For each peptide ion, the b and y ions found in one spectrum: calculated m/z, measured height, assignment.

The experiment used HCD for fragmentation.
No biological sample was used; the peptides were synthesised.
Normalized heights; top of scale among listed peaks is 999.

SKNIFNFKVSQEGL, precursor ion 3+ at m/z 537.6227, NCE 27
132.102	839 [y1]
189.123	999 [y2]
216.134	250 [b2]
295.668	30 [b5 2+]
318.166	80 [y3]
330.177	120 [b3]
352.690	50 [b6 2+]
443.261	340 [b4]
446.225	20 [y4]
454.248	20 [y8 2+]
490.272	20 [b8 2+]
533.257	20 [y5]
539.806	60 [b9 2+]
583.322	70 [b10 2+]
590.330	210 [b5]
632.325	30 [y6]
647.351	320 [b11 2+]
698.367	30 [y12 2+]
704.373	130 [b6]
711.872	200 [b12 2+]
740.383	360 [b13 2+]
760.420	50 [y7]
851.441	120 [b7]
907.488	30 [y8]
979.536	20 [b8]
1021.531	20 [y9]
1078.604	30 [b9]
1165.636	20 [b10]

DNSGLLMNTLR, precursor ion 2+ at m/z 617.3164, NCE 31
175.119	543 [y1]
230.077	705 [b2]
288.203	132 [y2]
317.109	147 [b3]
374.131	309 [b4]
389.251	88 [y3]
487.215	206 [b5]
503.294	323 [y4]
600.299	118 [b6]
634.334	823 [y5]
747.418	999 [y6]
860.502	191 [y7]
917.524	455 [y8]
1004.556	338 [y9]

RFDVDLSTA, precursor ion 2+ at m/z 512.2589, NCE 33
191.103	340 [y2]
278.135	30 [y3]
304.177	10 [b2]
317.153	30 [b5 2+]
417.211	20 [b7 2+]
419.204	110 [b3]
518.272	120 [b4]
633.299	999 [b5]
746.383	390 [b6]
833.415	260 [b7]
934.463	30 [b8]

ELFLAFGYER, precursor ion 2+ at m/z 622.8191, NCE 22
175.119	30 [y1]
243.134	350 [b2]
304.162	40 [y2]
390.202	330 [b3]
428.222	40 [y7 2+]
467.225	70 [y3]
501.756	220 [y8 2+]
503.286	120 [b4]
524.246	519 [y4]
558.298	20 [y9 2+]
574.324	170 [b5]
671.315	929 [y5]
721.392	70 [b6]
742.352	999 [y6]
778.413	20 [b7]
855.436	470 [y7]
1002.504	519 [y8]

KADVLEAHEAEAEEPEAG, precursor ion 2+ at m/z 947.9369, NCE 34
147.076	30 [y2]
200.139	40 [b2]
276.119	80 [y3]
315.166	90 [b3]
373.172	999 [y4]
414.235	50 [b4]
497.254	100 [b9 2+]
502.214	40 [y5]
527.319	40 [b5]
532.772	100 [b10 2+]
597.293	220 [b11 2+]
632.812	200 [b12 2+]
656.361	70 [b6]
697.333	190 [b13 2+]
727.398	100 [b7]
761.855	160 [b14 2+]
810.381	60 [b15 2+]
864.457	120 [b8]
874.902	30 [b16 2+]
910.421	20 [b17 2+]
993.500	120 [b9]
1064.537	80 [b10]
1193.580	90 [b11]
1264.617	70 [b12]
1393.659	30 [b13]

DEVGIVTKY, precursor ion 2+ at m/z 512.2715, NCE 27
182.081	100 [y1]
245.077	999 [b2]
310.176	170 [y2]
312.192	20 [y5 2+]
344.145	110 [b3]
390.237	60 [y7 2+]
401.167	180 [b4]
411.224	190 [y3]
510.292	280 [y4]
514.251	70 [b5]
613.319	30 [b6]
623.376	90 [y5]
680.398	749 [y6]
714.367	30 [b7]
779.466	440 [y7]

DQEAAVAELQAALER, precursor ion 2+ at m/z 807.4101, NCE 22
175.119	40 [y1]
244.093	180 [b2]
304.162	90 [y2]
373.135	180 [b3]
417.246	170 [y3]
444.173	220 [b4]
488.283	140 [y4]
515.210	400 [b5]
559.320	180 [y5]
614.278	410 [b6]
685.315	160 [b7]
685.867	40 [y13 2+]
687.378	220 [y6]
800.462	230 [y7]
814.358	130 [b8]
927.442	120 [b9]
929.505	360 [y8]
1000.542	999 [y9]
1055.500	50 [b10]
1099.611	470 [y10]
1126.537	90 [b11]
1170.648	310 [y11]
1197.575	80 [b12]
1241.685	170 [y12]
1310.659	30 [b13]
1370.727	100 [y13]

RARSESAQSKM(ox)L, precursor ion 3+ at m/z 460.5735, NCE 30
132.102	10 [y1]
279.137	100 [y2]
300.664	20 [b5 2+]
443.728	100 [b8 2+]
487.244	110 [b9 2+]
551.292	999 [b10 2+]
624.809	10 [b11 2+]

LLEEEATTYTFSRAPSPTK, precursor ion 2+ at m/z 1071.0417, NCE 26
147.113	70 [y1]
227.175	250 [b2]
248.160	80 [y2]
345.213	639 [y3]
356.218	160 [b3]
485.261	240 [b4]
529.298	639 [y5]
600.335	300 [y6]
614.303	160 [b5]
685.340	320 [b6]
756.436	230 [y7]
764.394	140 [y14 2+]
786.388	160 [b7]
806.896	80 [b14 2+]
828.915	260 [y15 2+]
843.468	490 [y8]
887.436	140 [b8]
893.436	490 [y16 2+]
957.958	749 [y17 2+]
990.537	490 [y9]
1014.500	240 [y18 2+]
1091.584	999 [y10]
1254.648	859 [y11]
1355.695	849 [y12]
1456.743	779 [y13]
1527.780	509 [y14]
1541.748	250 [b13]
1612.785	490 [b14]
1656.823	220 [y15]
1785.865	80 [y16]
1796.870	310 [b16]

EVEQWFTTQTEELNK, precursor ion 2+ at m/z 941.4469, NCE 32
147.113	110 [y1]
229.118	340 [b2]
261.156	370 [y2]
358.161	200 [b3]
374.240	280 [y3]
486.219	230 [b4]
503.282	290 [y4]
632.325	210 [y5]
672.299	290 [b5]
733.373	380 [y6]
819.367	130 [b6]
861.431	210 [y7]
920.415	30 [b7]
962.479	480 [y8]
1063.527	889 [y9]
1210.595	999 [y10]
1250.569	10 [b10]
1396.674	509 [y11]
1524.733	60 [y12]
1653.776	50 [y13]